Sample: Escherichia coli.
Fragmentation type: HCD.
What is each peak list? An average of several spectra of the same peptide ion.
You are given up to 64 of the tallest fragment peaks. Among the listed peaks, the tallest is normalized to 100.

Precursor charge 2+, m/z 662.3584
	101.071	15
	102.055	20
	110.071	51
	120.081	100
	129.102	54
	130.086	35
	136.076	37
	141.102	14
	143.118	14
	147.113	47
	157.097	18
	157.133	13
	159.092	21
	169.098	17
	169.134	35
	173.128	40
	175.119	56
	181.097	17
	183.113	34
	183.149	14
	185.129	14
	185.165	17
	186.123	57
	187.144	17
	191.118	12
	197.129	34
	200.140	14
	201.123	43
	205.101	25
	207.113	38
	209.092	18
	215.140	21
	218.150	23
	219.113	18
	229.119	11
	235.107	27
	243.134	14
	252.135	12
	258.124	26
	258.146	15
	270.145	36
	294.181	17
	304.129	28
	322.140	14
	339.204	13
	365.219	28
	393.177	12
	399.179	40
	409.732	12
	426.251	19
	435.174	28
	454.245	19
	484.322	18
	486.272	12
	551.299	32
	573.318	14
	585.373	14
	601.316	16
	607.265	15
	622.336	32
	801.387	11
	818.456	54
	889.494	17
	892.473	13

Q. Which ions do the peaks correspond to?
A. imm. F 120.08, y7 818.46, y1-H2O 129.10, y1 147.11, b2 201.12, a2 173.13, b3-H2O 270.15, y1-NH3 130.09, b2-H2O 183.11, y4 551.30, y5 622.34, y3 365.22, internal SSF-H2O 304.13, y2 218.15, imm. W 159.09, internal PVAW 454.25, y8 889.49, internal PVAWF 601.32, y2-H2O 200.14, internal SSF 322.14, internal APVA 339.20, y7++ 409.73, internal SSFA 393.18

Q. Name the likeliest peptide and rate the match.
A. LSSFAPVAWFAK
Estimated probability: 0.99

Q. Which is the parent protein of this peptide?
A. Glutamate/aspartate import permease protein GltK (gltK, P0AER5), residues 46 to 57.